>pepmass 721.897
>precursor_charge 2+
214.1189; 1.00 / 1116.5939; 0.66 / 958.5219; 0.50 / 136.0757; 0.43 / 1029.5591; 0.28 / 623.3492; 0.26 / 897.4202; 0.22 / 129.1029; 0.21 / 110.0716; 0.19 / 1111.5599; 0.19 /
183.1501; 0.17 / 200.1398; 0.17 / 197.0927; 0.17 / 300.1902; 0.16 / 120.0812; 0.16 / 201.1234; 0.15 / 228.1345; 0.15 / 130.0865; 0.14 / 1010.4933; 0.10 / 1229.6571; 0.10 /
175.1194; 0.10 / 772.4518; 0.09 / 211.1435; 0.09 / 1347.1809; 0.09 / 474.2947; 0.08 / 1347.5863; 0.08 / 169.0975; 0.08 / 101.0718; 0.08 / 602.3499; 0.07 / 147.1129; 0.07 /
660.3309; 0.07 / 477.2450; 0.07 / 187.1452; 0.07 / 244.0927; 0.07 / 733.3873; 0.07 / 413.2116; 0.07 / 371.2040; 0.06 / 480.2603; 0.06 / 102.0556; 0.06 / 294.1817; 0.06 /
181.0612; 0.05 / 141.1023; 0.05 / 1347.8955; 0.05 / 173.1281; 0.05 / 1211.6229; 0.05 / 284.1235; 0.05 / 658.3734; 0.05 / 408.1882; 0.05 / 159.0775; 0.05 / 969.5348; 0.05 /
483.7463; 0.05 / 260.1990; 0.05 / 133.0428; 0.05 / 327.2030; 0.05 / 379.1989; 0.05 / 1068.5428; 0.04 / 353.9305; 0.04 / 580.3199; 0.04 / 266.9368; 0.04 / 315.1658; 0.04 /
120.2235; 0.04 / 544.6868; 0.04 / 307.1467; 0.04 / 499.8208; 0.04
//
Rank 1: VNISAGEGLQDVLK - 0.99
Mods: none | Theoretical neutral mass: 1441.7777 Da | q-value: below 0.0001 | Measured neutral mass: 1441.779 Da
Peak identities: 147.11 -> y1, 260.20 -> y2, 474.29 -> y4, 602.35 -> y5, 772.45 -> y7, 958.52 -> y9, 1029.56 -> y10, 1116.59 -> y11, 1229.66 -> y12, 214.12 -> b2, 327.20 -> b3, 129.10 -> y1-H2O, 130.09 -> y1-NH3, 197.09 -> b2-NH3, 159.08 -> SA internal, 173.13 -> IS-CO internal, 200.14 -> NI-CO internal, 201.12 -> IS internal, 228.13 -> NI internal, 244.09 -> QD internal, 315.17 -> NIS internal, 101.07 -> Q immonium, 102.06 -> E immonium

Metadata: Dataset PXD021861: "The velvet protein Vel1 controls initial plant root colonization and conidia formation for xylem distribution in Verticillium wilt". Source organism: Verticillium dahliae JR2. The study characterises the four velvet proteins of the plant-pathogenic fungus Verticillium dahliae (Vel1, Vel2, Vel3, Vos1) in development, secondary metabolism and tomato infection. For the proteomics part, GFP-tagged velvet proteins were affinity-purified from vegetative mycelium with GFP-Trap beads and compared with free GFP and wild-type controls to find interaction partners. Experimental condition: strain: JR2; material: mycelium; medium: potato dextrose medium; time: 72 h growth; extract: GFP-Trap affinity pull-down. For digestion, trypsin was used. Data were collected on Q Exactive HF. The peak lists were processed by MaxQuant, which moves fragments of known charge to their 1+ m/z.